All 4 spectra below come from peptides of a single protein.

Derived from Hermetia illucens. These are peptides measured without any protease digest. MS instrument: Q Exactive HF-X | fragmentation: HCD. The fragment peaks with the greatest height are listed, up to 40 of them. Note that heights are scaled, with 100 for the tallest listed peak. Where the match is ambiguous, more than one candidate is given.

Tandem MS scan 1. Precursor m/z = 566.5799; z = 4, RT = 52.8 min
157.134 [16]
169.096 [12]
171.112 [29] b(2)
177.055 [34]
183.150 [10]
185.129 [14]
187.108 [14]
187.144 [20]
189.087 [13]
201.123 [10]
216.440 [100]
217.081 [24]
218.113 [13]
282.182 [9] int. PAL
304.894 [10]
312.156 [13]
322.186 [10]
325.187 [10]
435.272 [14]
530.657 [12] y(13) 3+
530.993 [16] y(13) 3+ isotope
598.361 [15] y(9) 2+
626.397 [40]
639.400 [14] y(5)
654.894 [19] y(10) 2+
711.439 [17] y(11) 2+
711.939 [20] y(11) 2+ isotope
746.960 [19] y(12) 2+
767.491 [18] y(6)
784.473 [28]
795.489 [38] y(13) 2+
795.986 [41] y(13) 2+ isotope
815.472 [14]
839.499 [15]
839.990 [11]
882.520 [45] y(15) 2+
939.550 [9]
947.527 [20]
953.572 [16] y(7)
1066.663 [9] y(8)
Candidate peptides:
- GLDTLSSPALIELWKKKRAH 99%

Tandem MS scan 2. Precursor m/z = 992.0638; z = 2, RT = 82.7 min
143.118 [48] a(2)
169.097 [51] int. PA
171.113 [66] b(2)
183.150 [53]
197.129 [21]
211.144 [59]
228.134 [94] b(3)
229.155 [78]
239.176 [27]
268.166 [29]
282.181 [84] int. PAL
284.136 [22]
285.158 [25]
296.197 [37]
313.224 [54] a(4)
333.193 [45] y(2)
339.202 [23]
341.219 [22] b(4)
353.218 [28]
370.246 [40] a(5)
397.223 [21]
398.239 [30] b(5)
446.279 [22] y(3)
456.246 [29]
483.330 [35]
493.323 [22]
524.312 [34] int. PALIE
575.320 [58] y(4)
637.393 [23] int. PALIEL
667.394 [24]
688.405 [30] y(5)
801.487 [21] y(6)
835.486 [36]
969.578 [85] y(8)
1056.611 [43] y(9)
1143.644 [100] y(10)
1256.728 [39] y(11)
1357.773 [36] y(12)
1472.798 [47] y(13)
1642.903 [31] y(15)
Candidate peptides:
- GLGLGLDTLSSPALIELWK 99%

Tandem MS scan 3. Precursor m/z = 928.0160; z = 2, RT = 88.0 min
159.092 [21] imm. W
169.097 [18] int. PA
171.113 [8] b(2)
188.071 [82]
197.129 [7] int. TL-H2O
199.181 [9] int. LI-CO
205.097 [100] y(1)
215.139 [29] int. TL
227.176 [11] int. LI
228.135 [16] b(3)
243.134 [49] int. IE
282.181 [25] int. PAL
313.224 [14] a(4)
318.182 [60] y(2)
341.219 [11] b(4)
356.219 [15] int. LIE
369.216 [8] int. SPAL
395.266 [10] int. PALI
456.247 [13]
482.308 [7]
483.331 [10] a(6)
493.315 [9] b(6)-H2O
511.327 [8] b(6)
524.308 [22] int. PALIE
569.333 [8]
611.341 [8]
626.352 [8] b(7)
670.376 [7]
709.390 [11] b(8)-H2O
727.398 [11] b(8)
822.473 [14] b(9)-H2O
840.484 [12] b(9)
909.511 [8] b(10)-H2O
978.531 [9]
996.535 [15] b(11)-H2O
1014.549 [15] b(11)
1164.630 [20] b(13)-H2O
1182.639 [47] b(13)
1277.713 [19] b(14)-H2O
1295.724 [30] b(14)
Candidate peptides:
- GLGLGLDTLSSPALIELW 99%

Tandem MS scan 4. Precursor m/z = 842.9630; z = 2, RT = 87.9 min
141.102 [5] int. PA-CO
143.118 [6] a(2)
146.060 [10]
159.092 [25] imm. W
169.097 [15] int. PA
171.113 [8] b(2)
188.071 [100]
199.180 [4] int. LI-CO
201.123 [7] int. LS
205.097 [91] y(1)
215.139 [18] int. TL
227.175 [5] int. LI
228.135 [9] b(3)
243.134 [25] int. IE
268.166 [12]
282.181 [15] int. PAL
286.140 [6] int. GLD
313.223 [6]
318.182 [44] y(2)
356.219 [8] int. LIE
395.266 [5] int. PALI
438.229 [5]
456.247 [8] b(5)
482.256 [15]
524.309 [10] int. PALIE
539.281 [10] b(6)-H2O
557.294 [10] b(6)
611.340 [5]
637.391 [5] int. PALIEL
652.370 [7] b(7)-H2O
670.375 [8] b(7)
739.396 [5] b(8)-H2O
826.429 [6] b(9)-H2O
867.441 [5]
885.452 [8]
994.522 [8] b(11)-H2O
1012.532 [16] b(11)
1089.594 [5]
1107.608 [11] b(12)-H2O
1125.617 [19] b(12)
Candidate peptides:
- GLGLDTLSSPALIELW 99%

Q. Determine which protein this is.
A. Uncharacterized protein (HERILL_LOCUS3992, A0A7R8YPL2).

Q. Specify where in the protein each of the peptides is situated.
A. GLGLGLDTLSSPALIELW (84-101), GLGLGLDTLSSPALIELWK (84-102), GLGLDTLSSPALIELW (86-101), GLDTLSSPALIELWKKKRAH (88-107).

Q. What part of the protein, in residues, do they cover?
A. Covered residues: 24/107 (22%).